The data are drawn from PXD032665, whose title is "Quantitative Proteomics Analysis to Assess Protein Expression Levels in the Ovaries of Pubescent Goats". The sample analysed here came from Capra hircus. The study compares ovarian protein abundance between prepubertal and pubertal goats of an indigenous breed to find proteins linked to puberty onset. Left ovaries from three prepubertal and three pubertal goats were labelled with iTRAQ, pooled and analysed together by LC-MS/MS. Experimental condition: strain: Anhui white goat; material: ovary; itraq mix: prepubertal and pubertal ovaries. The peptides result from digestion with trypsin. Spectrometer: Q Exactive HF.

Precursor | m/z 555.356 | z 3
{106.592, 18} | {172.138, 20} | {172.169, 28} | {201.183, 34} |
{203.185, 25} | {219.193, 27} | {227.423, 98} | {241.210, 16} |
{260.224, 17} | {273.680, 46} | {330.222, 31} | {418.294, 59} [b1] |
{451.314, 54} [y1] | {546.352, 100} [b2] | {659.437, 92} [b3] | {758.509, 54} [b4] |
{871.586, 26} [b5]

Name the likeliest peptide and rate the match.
{"[+304.2054]-LQLVLEAAAK[+304.2054]": "99%"}